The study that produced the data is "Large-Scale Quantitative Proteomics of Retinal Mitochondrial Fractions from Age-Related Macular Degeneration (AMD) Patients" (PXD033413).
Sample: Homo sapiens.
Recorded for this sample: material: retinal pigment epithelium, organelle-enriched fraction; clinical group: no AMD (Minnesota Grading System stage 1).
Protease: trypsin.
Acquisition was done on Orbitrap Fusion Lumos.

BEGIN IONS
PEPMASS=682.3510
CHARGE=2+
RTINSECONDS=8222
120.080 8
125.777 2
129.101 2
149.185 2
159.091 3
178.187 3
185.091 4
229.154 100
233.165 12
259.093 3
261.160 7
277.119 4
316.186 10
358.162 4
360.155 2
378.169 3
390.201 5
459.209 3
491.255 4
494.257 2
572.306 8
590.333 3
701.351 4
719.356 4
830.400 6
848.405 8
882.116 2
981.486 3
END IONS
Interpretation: LFETVEELSSPL (very high)
Modified residues: none
Source protein: Retinoid isomerohydrolase (RPE65, Q16518)
Position in protein: 15-26
Protein's organism: Homo sapiens
Observed mass: 1362.687 Da
Specificity: one end was not made by the enzyme
Order taken from the database: L1-F2, V5-E6, L8-S9, P11-L12
Matched peaks: Imm-F (120.08), int(SP) (185.09), y2 (229.15), a2 (233.17), int(EE) (259.09), b2 (261.16), int(FE) (277.12), y3 (316.19), int(VEE) (358.16), int(FET-H2O) (360.16), int(FET) (378.17), b3 (390.20), int(ETVE) (459.21), b4 (491.26), b5-H2O (572.31), b6-H2O (701.35), b6 (719.36), b7-H2O (830.40), b7 (848.41)